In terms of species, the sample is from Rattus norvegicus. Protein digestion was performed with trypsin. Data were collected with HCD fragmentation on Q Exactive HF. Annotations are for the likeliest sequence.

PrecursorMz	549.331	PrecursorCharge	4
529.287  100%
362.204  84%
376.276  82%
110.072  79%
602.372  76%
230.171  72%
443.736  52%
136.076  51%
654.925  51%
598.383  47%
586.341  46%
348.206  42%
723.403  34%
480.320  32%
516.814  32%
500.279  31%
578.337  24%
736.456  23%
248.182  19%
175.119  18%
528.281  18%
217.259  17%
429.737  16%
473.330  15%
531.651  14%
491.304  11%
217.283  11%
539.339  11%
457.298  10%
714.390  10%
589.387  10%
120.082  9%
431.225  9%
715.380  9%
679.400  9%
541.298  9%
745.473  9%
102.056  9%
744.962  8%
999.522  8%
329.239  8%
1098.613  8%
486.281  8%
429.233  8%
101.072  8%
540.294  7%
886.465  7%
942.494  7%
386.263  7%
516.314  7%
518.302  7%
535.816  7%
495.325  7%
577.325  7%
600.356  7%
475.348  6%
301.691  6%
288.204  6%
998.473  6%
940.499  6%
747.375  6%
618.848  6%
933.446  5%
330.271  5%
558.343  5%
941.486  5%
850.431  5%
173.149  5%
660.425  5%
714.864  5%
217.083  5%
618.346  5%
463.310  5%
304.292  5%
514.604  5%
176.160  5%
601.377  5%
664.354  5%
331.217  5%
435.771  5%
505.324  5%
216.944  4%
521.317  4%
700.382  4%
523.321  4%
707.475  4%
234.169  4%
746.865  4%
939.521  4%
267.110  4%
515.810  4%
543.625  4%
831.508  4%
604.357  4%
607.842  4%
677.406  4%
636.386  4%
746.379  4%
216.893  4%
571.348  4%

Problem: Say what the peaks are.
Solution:
Imm-Q: 101.072
Imm-E: 102.056
Imm-H: 110.072
Imm-Y: 136.076
cleaved tag: 230.171
internal EH: 267.110
y3^2: 301.691
b1: 329.239
b4^2: 362.204
y1: 376.276
b5^2: 443.736
b2: 457.298
y4^2: 480.320
y8^3: 491.304
internal HK(+229.16): 495.325
b6^2: 500.279
y2: 505.324
b9^3: 531.651
b7-NH3^2: 541.298
a3: 558.343
b3: 586.341
y6^2: 598.383
y3: 602.372
b8^2: 618.346
b8^2 13C: 618.848
y7^2: 654.925
internal LVHK(+229.16): 707.475
b4: 723.403
y8^2: 736.456
b5: 886.465
b7: 1098.613

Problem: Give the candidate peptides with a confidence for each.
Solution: {"(+229.16)-VQEHYLVHK(+229.16)PEK(+229.16)": 0.99}

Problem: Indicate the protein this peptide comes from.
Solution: Crystallin zeta like 1 (Cryzl1, Q5XI39), residues 105 to 116; the same sequence is also encoded elsewhere (other genes: 2).

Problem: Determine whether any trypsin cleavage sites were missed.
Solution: It has none.

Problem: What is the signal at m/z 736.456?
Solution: It is y8^2 at m/z 736.456: the last 8 residues (YLVHKPEK), charge 2+.